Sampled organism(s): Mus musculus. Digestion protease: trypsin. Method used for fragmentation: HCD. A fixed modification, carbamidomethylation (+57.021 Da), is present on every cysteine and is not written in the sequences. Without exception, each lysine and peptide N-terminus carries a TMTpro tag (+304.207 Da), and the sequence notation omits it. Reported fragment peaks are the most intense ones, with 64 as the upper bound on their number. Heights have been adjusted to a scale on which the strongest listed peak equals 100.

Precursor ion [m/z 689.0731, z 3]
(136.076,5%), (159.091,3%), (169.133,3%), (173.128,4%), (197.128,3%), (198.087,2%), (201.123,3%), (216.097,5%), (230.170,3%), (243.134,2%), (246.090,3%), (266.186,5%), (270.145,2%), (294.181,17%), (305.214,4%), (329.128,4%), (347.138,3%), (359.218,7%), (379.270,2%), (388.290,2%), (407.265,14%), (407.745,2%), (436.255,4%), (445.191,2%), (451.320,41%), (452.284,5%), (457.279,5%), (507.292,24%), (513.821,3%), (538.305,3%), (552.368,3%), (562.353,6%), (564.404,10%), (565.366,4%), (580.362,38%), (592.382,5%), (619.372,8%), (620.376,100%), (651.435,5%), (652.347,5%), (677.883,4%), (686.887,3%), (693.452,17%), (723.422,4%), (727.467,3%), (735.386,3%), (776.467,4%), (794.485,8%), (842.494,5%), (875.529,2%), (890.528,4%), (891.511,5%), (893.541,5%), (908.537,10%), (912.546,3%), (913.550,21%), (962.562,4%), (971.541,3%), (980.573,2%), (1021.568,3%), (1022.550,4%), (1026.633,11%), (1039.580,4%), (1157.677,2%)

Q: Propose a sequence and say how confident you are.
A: MAIPPVIMNTLEK 99%

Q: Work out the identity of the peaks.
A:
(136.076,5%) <?>, (159.091,3%) <?>, (169.133,3%) <int(PV-CO)>, (173.128,4%) <?>, (197.128,3%) <int(PV)>, (198.087,2%) <int(NT-H2O)>, (201.123,3%) <?>, (216.097,5%) <int(NT)>, (230.170,3%) <?>, (243.134,2%) <int(LE)>, (246.090,3%) <int(MN)>, (266.186,5%) <?>, (270.145,2%) <?>, (294.181,17%) <int(PPV)>, (305.214,4%) <intact tag>, (329.128,4%) <int(MNT-H2O)>, (347.138,3%) <int(MNT)>, (359.218,7%) <?>, (379.270,2%) <?>, (388.290,2%) <?>, (407.265,14%) <int(IPPV)>, (407.745,2%) <?>, (436.255,4%) <b1>, (445.191,2%) <?>, (451.320,41%) <y1>, (452.284,5%) <?>, (457.279,5%) <?>, (507.292,24%) <b2>, (513.821,3%) <?>, (538.305,3%) <int(PPVIM)>, (552.368,3%) <?>, (562.353,6%) <y2-H2O>, (564.404,10%) <?>, (565.366,4%) <?>, (580.362,38%) <y2>, (592.382,5%) <a3>, (619.372,8%) <?>, (620.376,100%) <b3>, (651.435,5%) <?>, (652.347,5%) <int(PPVIMN)>, (677.883,4%) <?>, (686.887,3%) <?>, (693.452,17%) <y3>, (723.422,4%) <y10++>, (727.467,3%) <?>, (735.386,3%) <?>, (776.467,4%) <?>, (794.485,8%) <?>, (842.494,5%) <?>, (875.529,2%) <?>, (890.528,4%) <y5-H2O>, (891.511,5%) <y5-NH3>, (893.541,5%) <?>, (908.537,10%) <y5>, (912.546,3%) <?>, (913.550,21%) <b6>, (962.562,4%) <?>, (971.541,3%) <?>, (980.573,2%) <?>, (1021.568,3%) <y6-H2O>, (1022.550,4%) <y6-NH3>, (1026.633,11%) <b7>, (1039.580,4%) <y6>, (1157.677,2%) <b8>